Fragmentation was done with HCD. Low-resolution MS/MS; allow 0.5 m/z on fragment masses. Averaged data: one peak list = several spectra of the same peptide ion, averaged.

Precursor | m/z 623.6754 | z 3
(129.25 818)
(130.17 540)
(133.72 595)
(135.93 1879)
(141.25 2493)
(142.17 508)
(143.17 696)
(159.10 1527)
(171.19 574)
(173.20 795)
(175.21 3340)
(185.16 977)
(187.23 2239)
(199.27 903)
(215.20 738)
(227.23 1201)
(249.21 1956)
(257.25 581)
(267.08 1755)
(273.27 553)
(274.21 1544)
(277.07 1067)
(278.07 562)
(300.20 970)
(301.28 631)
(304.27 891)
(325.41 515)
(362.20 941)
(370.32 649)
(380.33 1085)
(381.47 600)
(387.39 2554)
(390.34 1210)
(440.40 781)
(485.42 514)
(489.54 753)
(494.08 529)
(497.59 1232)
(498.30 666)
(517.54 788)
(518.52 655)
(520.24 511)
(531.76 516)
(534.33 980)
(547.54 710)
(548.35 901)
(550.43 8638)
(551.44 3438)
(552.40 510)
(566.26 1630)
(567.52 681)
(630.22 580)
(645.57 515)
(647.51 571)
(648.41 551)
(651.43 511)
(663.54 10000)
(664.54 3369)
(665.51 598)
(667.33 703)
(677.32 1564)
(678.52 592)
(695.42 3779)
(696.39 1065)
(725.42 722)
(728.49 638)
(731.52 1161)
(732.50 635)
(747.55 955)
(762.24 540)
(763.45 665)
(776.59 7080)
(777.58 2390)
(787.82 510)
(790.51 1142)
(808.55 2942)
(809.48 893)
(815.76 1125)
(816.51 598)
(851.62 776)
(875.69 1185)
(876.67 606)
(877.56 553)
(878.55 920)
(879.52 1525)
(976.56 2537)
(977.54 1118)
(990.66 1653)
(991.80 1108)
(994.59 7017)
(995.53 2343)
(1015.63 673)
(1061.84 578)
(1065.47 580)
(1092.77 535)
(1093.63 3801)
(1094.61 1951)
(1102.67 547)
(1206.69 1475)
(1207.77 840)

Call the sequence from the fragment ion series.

Precursor record: m/z 623.6754 | charge 3+ | neutral mass 1868.004 Da.

The y ladder begins at 19.018 (water plus a proton) and is read from the C-terminus:
y1 175.21: +156.19 = R
y2 274.21: +99.00 = V
y3 387.39: +113.18 = L/I
y4 550.43: +163.04 = Y
y5 663.54: +113.11 = L/I
y6 776.59: +113.05 = L/I
y7 875.69: +99.10 = V
y8 990.66: +114.97 = D
y9 1061.84: +71.18 = A
From the end of the y ladder to the whole peptide (MH+): 807.17 = residues not identified by this step

The b ladder begins at 1.007 (a proton) and is read from the N-terminus:
b? 380.33: +379.32 = residues not identified by this step
b? 566.26: +185.93 = a mass that would fit W, or A + D, or E + G, or S + V
b? 695.42: +129.16 = E
b? 808.55: +113.13 = L/I
b? 879.52: +70.97 = A
b? 994.59: +115.07 = D
b? 1093.63: +99.04 = V
b? 1206.69: +113.06 = L/I

Partial sequence: [379.32 Da][185.93 Da]ELADVLLYLVR. Read L as L or I.

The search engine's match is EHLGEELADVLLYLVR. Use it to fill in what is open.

Gap 379.32 -> EHL (379.186)
Gap 185.93 -> GE (186.064)
Its calculated mass is 1868.004 Da, and the precursor gives 1868.004.

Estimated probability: 99%
Peaks accounted for: 175.21 -> y_1; 274.21 -> y_2; 387.39 -> y_3; 550.43 -> y_4; 663.54 -> y_5; 776.59 -> y_6; 875.69 -> y_7; 990.66 -> y_8; 1061.84 -> y_9; 380.33 -> b_3; 566.26 -> b_5; 695.42 -> b_6; 808.55 -> b_7; 879.52 -> b_8; 440.40 -> b_8++; 994.59 -> b_9; 1093.63 -> b_10; 547.54 -> b_10++; 1206.69 -> b_11; 257.25 -> y_2-NH3; 370.32 -> y_3-NH3; 645.57 -> y_5-H2O; 249.21 -> b_2-H2O; 362.20 -> b_3-H2O; 548.35 -> b_5-H2O; 677.32 -> b_6-H2O; 976.56 -> b_9-H2O; 551.44 -> y_4 isotope; 664.54 -> y_5 isotope; 696.39 -> b_6 isotope; 777.58 -> y_6 isotope; 809.48 -> b_7 isotope; 876.67 -> y_7 isotope; 977.54 -> b_9-H2O isotope; 991.80 -> y_8 isotope; 995.53 -> b_9 isotope; 1094.61 -> b_10 isotope; 1207.77 -> b_11 isotope